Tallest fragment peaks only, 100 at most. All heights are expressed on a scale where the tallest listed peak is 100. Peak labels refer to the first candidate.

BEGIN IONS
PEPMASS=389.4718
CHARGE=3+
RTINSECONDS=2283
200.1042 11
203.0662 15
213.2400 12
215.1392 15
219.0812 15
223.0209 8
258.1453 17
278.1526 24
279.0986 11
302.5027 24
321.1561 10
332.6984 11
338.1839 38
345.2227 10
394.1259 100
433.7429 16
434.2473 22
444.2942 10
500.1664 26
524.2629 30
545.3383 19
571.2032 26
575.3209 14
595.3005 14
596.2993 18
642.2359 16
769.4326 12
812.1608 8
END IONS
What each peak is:
| m/z | ion |
|---|---|
| 278.1526 | y2 |
| 500.1664 | y3 |
| 571.2032 | y4 |
| 642.2359 | y5 |
| 279.0986 | b2 |
| 394.1259 | b3 |
Top hit: YDDMAAC[+119.0041]MK
Certainty: 90%
Modifications: cysteinylation on C7 | Precursor error: +2.0 ppm | Backbone bonds with an ion: 6 of 8 | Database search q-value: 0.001

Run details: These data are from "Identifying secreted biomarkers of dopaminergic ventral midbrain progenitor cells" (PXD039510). The origin of the sample is Homo sapiens. Sample details: method: label-free LC-MS/MS, Q Exactive HF-X. Protein cleavage by trypsin. For these spectra the fragmentation method was HCD.